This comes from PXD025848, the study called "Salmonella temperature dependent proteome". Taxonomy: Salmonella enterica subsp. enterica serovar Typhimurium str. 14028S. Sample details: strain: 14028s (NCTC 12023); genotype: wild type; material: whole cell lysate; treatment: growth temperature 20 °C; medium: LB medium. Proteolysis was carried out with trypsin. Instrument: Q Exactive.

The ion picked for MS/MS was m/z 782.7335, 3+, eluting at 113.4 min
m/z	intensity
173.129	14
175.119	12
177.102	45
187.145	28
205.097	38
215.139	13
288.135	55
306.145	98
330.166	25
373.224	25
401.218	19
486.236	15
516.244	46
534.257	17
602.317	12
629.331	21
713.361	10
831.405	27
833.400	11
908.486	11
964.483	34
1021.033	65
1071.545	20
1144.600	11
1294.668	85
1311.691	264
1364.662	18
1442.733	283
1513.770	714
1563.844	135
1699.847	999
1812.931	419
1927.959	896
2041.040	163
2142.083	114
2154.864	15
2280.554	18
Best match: GFTIDLWAMPVQRPYNPNAR, 50%; GFTLDLWAMPVQRPYNPNAR, 50%
I/L variants: identical fragment masses.
Observed mass: 2345.179 Da
Assignments, taking the likeliest candidate: 175.119 -> y1, 177.102 -> a2, 187.145 -> internal TI-CO, 205.097 -> b2, 215.139 -> internal TI, 288.135 -> b3-H2O, 306.145 -> b3, 330.166 -> internal TID, 401.218 -> b4-H2O, 486.236 -> internal DLWA, 516.244 -> b5-H2O, 534.257 -> b5, 629.331 -> b6-H2O, 713.361 -> y12-NH3++, 831.405 -> y7, 964.483 -> y16++, 1021.033 -> y17++, 1071.545 -> y18++, 1294.668 -> y11-NH3, 1311.691 -> y11, 1442.733 -> y12, 1513.770 -> y13, 1699.847 -> y14, 1812.931 -> y15, 1927.959 -> y16, 2041.040 -> y17, 2142.083 -> y18